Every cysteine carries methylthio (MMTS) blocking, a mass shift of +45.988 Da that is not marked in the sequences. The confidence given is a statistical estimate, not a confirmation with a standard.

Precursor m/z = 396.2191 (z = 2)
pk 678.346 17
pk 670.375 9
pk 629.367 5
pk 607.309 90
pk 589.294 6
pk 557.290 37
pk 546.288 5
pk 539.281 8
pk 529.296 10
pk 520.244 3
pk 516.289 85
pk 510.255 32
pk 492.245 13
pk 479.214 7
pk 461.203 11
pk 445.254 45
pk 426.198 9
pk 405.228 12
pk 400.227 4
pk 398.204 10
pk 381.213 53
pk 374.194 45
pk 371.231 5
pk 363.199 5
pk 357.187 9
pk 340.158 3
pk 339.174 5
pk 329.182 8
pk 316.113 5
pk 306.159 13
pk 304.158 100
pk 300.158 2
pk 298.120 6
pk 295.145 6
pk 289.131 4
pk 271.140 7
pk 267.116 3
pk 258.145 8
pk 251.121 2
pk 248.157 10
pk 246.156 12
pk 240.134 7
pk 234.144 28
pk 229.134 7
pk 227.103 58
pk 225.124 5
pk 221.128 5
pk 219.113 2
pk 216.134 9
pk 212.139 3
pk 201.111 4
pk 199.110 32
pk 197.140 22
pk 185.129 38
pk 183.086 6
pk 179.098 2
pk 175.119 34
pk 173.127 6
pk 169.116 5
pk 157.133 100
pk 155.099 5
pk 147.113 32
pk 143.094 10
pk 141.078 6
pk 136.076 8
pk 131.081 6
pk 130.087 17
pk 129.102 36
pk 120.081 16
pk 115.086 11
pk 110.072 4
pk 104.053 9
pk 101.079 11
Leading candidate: LAPEFSK
Conf.: 99%
Molecular formula: C37H58N8O11
Source protein: Peroxiredoxin-6 (PRDX6, Q5ZJF4)
Protein positions: 56-62
Taxon: Gallus gallus
Observed mass: 790.424 Da
Explained peaks:
147.11: y1
234.14: y2
381.21: y3
510.26: y4
607.31: y5
304.16: y5++
678.35: y6
185.13: b2
129.10: y1-H2O
130.09: y1-NH3
216.13: y2-H2O
363.20: y3-H2O
492.25: y4-H2O
589.29: y5-H2O
157.13: a2
199.11: internal PE-CO
227.10: internal PE
461.20: internal PEFS
120.08: imm(F)

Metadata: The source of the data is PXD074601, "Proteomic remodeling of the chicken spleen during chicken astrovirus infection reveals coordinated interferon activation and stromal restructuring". The sample derives from Gallus gallus. Sample conditions: strain: specific-pathogen-free White Leghorn; material: spleen; time: 4 days post-infection. Cleaved with trypsin. Measured on Q Exactive.